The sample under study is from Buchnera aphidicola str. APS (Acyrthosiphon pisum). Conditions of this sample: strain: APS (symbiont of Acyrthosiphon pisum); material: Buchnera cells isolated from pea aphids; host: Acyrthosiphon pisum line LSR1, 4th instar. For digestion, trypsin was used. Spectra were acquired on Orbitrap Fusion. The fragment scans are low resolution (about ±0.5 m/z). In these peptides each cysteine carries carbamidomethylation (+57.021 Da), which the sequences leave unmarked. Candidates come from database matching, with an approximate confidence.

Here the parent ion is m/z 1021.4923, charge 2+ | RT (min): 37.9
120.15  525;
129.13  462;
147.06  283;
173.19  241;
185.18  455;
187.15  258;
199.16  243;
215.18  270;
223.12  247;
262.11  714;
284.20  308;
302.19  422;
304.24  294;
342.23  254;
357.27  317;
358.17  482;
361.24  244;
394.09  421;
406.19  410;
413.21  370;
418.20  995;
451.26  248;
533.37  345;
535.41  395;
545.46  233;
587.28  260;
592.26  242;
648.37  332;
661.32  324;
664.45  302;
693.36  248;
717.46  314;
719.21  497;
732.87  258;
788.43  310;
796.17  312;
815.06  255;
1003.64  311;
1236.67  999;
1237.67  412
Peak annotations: 1236.67 y11; 719.21 y6; 129.13 y1-H2O; 302.19 b3; 1237.67 y11 isotope; 406.19 y3; 535.41 y4; 648.37 y5; 788.43 b7-H2O; 284.20 b3-H2O; 147.06 y1; 215.18 b2; 187.15 a2; 693.36 b6
First choice: TLSYNNISDSDIALECVK - almost certain, 99%
Theoretical neutral mass: 2040.9674 Da; Precursor mass error: +1.3 ppm; Bonds covered: 9 of 17; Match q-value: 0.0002; Residues the ladder does not order: T1-L2, Y4-N6, S8-I12, C16-V17